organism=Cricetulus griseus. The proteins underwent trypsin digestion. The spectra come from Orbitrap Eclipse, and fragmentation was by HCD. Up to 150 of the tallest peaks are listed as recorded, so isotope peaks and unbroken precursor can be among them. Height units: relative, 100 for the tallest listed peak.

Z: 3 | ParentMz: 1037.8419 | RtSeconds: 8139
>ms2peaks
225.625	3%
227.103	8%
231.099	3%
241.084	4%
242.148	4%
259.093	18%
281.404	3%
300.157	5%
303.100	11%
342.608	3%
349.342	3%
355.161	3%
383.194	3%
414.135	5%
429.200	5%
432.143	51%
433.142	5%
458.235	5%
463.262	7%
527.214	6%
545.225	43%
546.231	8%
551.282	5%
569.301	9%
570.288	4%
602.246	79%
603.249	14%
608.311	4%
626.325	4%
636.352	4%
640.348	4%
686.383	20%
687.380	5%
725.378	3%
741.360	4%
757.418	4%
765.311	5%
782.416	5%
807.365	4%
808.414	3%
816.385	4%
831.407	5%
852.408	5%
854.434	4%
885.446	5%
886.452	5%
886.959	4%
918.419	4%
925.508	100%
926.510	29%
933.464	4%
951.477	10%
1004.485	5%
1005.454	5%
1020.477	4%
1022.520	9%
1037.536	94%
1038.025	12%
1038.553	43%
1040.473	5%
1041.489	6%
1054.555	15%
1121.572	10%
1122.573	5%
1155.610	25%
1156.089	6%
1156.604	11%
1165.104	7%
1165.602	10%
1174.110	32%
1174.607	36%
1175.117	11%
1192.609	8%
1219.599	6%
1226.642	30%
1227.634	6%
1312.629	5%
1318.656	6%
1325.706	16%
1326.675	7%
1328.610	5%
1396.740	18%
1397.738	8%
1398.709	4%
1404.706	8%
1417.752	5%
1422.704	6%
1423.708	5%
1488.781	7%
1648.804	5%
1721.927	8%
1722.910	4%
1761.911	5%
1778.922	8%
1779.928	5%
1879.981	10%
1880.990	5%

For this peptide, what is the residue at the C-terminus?
R, that is, arginine.

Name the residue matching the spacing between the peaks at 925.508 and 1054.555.
Difference 129.047, in line with glutamate (E) (residue mass 129.043).

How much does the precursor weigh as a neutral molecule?
Neutral mass = 3 × (m/z − 1.00728) = 3110.504 Da.

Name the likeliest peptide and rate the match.
(ac)-MEELGYPEAGLTGPEVAVATEPAAPSLVDR
Confidence: 0.99

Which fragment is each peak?
- 227.103: int. PE
- 231.099: int. TE
- 241.084: int. EE-H2O
- 242.148: int. AGL
- 259.093: int. EE
- 300.157: int. ELG
- 303.100: b2
- 355.161: int. PEAG
- 383.194: int. GPEV
- 414.135: b3-H2O
- 429.200: int. EELG
- 432.143: b3
- 433.142: b3 13C
- 463.262: y9++
- 527.214: b4-H2O
- 545.225: b4
- 546.231: b4 13C
- 569.301: y11-H2O++
- 602.246: b5
- 603.249: b5 13C
- 686.383: y6
- 687.380: y6 13C
- 757.418: y7
- 765.311: b6
- 925.508: y9
- 926.510: y9 13C
- 1054.555: y10
- 1155.610: y11
- 1165.104: y24-H2O++
- 1165.602: y24-H2O++ 13C
- 1174.110: y24++
- 1174.607: y24++ 13C
- 1175.117: y24++ 13C2
- 1226.642: y12
- 1325.706: y13
- 1396.740: y14
- 1397.738: y14 13C
- 1721.927: y17
- 1761.911: y18-NH3
- 1778.922: y18
- 1779.928: y18 13C
- 1879.981: y19
- 1880.990: y19 13C